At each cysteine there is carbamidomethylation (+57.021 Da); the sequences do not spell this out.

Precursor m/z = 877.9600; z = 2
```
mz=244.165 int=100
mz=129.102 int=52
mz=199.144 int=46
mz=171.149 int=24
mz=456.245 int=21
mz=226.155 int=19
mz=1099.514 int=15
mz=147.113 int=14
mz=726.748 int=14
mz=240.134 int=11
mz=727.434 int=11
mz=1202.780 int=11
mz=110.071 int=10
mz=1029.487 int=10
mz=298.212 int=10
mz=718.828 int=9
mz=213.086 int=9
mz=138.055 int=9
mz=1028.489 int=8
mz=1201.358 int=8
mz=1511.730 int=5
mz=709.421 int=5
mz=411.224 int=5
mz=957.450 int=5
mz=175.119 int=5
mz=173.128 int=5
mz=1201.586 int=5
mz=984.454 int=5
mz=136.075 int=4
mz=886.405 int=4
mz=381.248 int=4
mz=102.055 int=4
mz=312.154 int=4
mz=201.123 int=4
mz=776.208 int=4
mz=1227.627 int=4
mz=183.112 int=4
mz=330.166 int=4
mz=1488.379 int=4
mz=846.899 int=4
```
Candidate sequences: {"VVVTEKAAATAEEPDPK": "confident"}
Modifications: none
Molecular formula: C76H127N19O28
Theoretical neutral mass: 1753.9098 Da
Protein: Nucleosome assembly protein 1-like 4 (NAP1L4, Q99733)
Order not shown by the fragments: T4-E5, K6-A7, A9-E13, P14-D15
Fragment annotation: 244.165 is y2 | 129.102 is y1-H2O | 199.144 is b2 | 171.149 is a2 | 456.245 is y4 | 226.155 is y2-H2O | 147.113 is y1 | 727.434 is b7 | 1029.487 is y10 isotope | 298.212 is b3 | 213.086 is int PD | 1028.489 is y10 | 709.421 is b7-H2O | 957.450 is y9 | 173.128 is int VT-CO | 381.248 is b4-H2O | 102.055 is Imm-E | 312.154 is int VTE-H2O | 201.123 is int VT | 1227.627 is y12 | 183.112 is int VT-H2O | 330.166 is int VTE

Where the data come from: The sample material stems from Homo sapiens. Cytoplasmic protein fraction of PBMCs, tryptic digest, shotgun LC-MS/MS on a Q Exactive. The digestion used trypsin. Fragmentation type: HCD.